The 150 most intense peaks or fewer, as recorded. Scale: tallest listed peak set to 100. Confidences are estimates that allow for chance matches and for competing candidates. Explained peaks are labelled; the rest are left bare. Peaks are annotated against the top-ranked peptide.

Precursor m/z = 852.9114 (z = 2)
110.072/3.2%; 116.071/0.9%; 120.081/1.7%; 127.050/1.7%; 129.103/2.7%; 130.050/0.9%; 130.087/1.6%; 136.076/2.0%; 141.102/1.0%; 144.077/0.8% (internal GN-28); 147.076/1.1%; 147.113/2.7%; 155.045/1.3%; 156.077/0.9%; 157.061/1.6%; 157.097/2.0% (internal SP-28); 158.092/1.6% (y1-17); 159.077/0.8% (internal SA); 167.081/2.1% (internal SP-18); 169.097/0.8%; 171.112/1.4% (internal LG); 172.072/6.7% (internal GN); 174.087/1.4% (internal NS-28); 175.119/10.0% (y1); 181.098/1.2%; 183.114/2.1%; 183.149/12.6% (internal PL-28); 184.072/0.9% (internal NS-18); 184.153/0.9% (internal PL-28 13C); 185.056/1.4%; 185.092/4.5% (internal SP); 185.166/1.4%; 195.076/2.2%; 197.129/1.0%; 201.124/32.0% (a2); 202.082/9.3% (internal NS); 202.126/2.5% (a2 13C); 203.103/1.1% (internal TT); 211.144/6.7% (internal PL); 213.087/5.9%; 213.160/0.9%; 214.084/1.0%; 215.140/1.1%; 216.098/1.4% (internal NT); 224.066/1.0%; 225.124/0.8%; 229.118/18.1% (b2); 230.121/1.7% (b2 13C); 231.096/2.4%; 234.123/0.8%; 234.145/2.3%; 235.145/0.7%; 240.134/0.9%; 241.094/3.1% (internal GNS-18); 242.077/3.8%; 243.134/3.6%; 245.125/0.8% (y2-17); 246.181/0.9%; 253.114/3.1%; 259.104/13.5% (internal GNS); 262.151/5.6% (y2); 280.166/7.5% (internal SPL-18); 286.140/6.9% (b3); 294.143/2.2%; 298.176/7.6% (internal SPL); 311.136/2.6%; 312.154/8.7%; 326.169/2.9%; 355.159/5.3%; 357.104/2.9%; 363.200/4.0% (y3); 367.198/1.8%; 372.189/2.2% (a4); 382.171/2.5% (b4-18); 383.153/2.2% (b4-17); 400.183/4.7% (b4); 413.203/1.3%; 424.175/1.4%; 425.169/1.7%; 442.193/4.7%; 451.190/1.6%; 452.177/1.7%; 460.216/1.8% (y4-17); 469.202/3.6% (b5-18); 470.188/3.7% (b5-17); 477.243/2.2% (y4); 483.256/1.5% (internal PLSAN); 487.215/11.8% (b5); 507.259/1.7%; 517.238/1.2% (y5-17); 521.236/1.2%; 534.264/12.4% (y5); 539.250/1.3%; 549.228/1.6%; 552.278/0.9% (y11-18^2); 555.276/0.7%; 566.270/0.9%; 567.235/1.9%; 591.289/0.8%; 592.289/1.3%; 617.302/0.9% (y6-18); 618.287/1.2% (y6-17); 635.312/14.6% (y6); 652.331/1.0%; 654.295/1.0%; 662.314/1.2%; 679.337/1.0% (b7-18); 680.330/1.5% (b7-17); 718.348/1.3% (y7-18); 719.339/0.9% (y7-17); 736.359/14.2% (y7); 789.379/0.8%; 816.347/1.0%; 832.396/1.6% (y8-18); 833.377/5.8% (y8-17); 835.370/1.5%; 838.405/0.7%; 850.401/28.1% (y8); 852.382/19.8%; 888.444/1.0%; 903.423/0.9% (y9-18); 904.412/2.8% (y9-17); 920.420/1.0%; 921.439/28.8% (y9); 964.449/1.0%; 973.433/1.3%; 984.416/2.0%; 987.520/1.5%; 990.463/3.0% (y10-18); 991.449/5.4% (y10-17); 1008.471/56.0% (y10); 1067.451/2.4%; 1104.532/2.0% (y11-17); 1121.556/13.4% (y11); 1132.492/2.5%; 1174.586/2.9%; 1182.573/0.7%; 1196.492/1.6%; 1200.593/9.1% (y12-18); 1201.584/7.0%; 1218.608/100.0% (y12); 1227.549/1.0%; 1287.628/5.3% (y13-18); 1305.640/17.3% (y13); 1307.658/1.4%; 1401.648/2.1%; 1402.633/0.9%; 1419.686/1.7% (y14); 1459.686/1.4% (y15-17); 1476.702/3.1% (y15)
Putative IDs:
* DLGNSPLSANTTGNTSR, probability 0.99
Modified residues: none | Theoretical neutral mass: 1703.8075 Da | Error: +0.5 ppm | Bond coverage: 15 of 16 | Precursor neutral mass: 1703.808 Da

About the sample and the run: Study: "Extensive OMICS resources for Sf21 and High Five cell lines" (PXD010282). Organisms in this study: Spodoptera frugiperda and Trichoplusia ni. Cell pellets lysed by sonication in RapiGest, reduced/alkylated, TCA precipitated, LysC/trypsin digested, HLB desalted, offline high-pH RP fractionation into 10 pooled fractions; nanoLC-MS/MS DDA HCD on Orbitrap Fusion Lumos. Sample details: strain: Sf21; material: cells; extract: tryptic peptides, high pH reversed-phase prefractionated; method: MaxQuant Andromeda peak list, HCD FTMS. The enzyme used for digestion was trypsin. Fragment peaks have been charge-reduced to 1+ wherever their charge could be determined.